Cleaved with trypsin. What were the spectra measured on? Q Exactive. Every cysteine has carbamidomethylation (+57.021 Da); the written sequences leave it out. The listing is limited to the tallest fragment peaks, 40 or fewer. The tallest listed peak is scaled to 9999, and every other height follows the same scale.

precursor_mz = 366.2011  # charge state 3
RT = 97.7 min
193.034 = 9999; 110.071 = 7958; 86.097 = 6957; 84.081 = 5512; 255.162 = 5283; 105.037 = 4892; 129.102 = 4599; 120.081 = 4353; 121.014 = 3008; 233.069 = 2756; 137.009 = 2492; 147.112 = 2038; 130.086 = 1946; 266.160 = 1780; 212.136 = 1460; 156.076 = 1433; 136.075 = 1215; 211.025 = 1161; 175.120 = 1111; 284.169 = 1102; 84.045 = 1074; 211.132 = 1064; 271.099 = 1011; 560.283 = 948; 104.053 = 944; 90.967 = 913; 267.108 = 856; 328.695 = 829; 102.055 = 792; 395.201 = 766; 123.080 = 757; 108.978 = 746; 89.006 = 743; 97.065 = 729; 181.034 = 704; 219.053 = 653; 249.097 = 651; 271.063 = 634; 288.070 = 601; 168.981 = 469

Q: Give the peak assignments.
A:
147.112  y1
284.169  y2
560.283  y4
266.160  b2
129.102  y1-H2O
130.086  y1-NH3
395.201  y3-H2O
84.045  Imm-E-H2O
84.081  Imm-K-NH3
86.097  Imm-L/I
102.055  Imm-E
110.071  Imm-H
120.081  Imm-F

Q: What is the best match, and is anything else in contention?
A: HKTGLFEHK (0.99)

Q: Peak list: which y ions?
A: y1, y2 and y4.